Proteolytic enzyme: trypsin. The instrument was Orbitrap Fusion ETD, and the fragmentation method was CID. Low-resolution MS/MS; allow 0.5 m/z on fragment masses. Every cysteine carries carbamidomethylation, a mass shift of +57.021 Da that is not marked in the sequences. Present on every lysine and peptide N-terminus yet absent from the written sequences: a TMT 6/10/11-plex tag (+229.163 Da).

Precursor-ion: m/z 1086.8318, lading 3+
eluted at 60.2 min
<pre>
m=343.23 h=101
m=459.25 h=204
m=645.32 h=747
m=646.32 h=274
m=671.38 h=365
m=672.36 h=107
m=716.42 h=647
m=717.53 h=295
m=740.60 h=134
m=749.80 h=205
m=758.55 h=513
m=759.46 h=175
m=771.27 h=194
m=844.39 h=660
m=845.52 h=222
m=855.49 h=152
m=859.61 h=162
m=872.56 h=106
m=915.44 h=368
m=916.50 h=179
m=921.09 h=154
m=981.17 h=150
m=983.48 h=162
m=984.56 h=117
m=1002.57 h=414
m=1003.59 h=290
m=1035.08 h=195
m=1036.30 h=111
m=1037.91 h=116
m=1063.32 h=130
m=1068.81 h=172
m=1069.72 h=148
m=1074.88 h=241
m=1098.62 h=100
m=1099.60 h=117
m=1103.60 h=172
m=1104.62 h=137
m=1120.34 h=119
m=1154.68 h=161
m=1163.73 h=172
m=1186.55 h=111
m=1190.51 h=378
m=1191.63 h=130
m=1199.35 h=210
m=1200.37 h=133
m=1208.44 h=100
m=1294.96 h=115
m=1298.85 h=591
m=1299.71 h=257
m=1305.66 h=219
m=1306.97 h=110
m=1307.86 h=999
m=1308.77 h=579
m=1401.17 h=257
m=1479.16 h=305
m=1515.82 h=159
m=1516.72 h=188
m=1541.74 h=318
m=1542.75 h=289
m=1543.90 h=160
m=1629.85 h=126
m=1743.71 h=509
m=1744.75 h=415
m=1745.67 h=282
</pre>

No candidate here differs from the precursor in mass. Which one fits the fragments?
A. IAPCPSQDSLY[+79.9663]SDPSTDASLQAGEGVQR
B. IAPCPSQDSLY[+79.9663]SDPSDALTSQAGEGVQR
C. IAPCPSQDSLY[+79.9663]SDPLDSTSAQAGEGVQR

(C)
In terms of matched b and y ions, the counts are 18 for A, 18 for B and 23 for C.

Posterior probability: 0.95
Explained peaks:
b1+ 343.23
y4+ 459.25
y6+ 645.32
y6+ isotope 646.32
b4+ 671.38
b4+ isotope 672.36
y7+ 716.42
y7+ isotope 717.53
y15++ 758.55
y8+ 844.39
y8+ isotope 845.52
b6+ 855.49
y17++ 859.61
b13++ 872.56
y9+ 915.44
y9+ isotope 916.50
b14++ 921.09
y18++ 981.17
b7+ 983.48
b7+ isotope 984.56
y10+ 1002.57
y10+ isotope 1003.59
b16++ 1035.08
y19++ 1037.91
b8+ 1098.62
y11+ 1103.60
y11+ isotope 1104.62
b19-H2O++ 1163.73
y12+ 1190.51
y12+ isotope 1191.63
b20++ 1208.44
y24++ 1294.96
b22-H2O++ or b10+ 1298.85
y13+ 1305.66
b22++ 1307.86
y15+ 1515.82
b11+ 1541.74
b13+ 1743.71
b13+ isotope 1744.75